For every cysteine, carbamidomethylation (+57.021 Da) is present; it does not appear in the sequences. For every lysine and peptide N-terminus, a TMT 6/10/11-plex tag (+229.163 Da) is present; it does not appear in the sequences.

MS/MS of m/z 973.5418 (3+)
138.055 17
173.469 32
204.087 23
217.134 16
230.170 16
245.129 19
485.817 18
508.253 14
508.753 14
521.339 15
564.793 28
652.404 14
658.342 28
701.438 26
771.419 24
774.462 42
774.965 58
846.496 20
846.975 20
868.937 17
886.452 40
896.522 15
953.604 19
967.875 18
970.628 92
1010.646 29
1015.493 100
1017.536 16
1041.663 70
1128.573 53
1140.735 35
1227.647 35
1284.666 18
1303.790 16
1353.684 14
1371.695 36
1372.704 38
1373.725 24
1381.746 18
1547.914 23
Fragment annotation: y6 (970.628); y6++ (485.817); y7 +A (1041.663); y7++ (521.339); y8 +V (1140.735); y9 +Y (1303.790); y9++ (652.404); y11 +PF (1547.914); y11++ (774.462); y13++ +GS (846.496); b4 (658.342); b5 +L (771.419); b6 +D (886.452); b7 +E (1015.493); b8 +I (1128.573); b9 +V (1227.647); b10 +G (1284.666); b11 +S (1371.695); y6-NH3 (953.604); b11-H2O (1353.684); precursor-NH3+++ (967.875); int. PF-CO (217.134); int. PF (245.129); whole tag (230.170); y11++ isotope (774.965); b11 isotope (1372.704)
Candidate: EGNQLDEIVGSPFYVAPEVLKR (prob. 0.99)
Calculated monoisotopic mass: 2917.5955 Da; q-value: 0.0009; Protein: Calcium-dependent protein kinase (CHLRE_19g750597v5, A0A2K3CND8); Residues the ladder does not order: E1-Q4, P12-F13, P17-R22

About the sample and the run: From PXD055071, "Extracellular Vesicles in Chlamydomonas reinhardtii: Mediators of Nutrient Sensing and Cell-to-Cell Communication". Species of origin: Chlamydomonas reinhardtii. Recorded for this sample: material: extracellular vesicles from culture medium. Digestion protease: trypsin. Mass spectrometer Orbitrap Fusion, fragmentation HCD.